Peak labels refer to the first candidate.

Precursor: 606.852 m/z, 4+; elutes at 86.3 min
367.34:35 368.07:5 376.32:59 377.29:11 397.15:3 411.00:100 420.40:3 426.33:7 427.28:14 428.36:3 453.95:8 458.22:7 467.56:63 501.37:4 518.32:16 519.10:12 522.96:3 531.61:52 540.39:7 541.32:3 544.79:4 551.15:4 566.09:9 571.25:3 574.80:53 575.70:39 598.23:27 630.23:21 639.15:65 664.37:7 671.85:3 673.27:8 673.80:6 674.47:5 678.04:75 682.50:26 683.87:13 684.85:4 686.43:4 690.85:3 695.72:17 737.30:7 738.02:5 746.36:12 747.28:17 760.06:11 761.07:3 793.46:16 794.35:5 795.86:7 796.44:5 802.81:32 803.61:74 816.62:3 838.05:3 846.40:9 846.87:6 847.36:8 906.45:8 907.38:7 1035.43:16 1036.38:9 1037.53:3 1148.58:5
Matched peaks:
  376.32 y1
  367.34 y2++
  411.00 y3++
  467.56 y4++
  531.61 y5++
  695.72 y8++
  760.06 y9++
  816.62 y10++
  551.15 b5
  664.37 b6
  793.46 b7
  906.45 b8
  453.95 b8++
  1035.43 b9
  518.32 b9++
  574.80 b10++
  682.50 b12++
  746.36 b13++
  802.81 b14++
  846.40 b15++
  683.87 b16+++
  566.09 b10-H2O++ or y6-H2O++
  639.15 b11++ or y7++
  377.29 y1 iso1
  794.35 b7 iso1
  1036.38 b9 iso1
Rank 1: HGVQELEIELQSQLSK(+229.16)K(+229.16) (prob. 0.99)
Mods: a TMT 6/10/11-plex tag on K16 and a TMT 6/10/11-plex tag on K17; Chemical formula: C101[13C]8H184N26[15N]2O33; Calculated monoisotopic mass: 2423.3790 Da; Intensity explained: 61%; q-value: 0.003; Measured neutral mass: 2423.379 Da

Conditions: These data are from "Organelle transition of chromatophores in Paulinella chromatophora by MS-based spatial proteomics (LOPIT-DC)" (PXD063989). This one is from Paulinella chromatophora. Conditions of this sample: material: cells; channels: 10 differential centrifugation fractions plus whole cell lysate. Cleavage enzyme: trypsin. Precursors were fragmented using CID; instrument: Orbitrap Fusion Lumos. MS2 resolution: low (0.5 m/z tolerance).